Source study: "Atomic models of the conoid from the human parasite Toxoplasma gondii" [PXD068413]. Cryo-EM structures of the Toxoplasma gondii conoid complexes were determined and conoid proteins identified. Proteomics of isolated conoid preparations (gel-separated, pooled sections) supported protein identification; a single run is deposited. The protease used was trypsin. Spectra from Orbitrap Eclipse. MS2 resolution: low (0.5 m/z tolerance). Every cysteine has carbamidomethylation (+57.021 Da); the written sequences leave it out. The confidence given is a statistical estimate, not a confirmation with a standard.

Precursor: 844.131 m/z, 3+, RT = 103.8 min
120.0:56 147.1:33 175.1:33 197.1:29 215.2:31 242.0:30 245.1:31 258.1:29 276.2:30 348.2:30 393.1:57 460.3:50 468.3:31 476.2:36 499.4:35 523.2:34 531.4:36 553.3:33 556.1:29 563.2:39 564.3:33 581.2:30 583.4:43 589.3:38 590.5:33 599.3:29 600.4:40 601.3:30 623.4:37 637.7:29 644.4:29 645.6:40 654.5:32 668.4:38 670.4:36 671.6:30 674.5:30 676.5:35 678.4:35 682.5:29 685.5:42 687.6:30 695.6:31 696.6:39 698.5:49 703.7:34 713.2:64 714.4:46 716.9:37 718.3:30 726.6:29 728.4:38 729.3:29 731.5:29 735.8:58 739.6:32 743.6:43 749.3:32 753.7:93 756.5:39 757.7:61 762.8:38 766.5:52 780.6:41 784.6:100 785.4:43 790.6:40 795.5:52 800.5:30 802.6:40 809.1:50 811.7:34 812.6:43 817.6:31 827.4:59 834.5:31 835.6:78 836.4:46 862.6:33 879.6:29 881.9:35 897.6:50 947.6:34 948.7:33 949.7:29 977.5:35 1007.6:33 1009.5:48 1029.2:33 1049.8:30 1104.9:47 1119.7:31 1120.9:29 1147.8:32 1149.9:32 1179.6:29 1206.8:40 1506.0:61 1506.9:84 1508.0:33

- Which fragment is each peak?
  - y1+ +K, 147.1
- y2+ +E, 276.2
- y4+ +AI, 460.3
- y5+ +A, 531.4
- y6+ +L, 644.4
- y7+ +L, 757.7
- y10+ +SFQ, 1119.7
- y11+ +S, 1206.8
- y12++ +T, 654.5
- y14+ +PT, 1506.0
- y14++, 753.7
- y15++ +Q, 817.6
- b5+, 499.4
- b6+ +T, 600.4
- b8+ +LA, 784.6
- b9+ +L, 897.6
- b9-H2O+, 879.6
- imm. F, 120.0
- b8+ isotope, 785.4

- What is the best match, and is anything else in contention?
  1. QVSPSTLALQPTTSSFQLLAAIEK (99%)

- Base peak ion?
  m/z 784.6 = b8+; the first 8 residues (QVSPSTLA), charge 1+.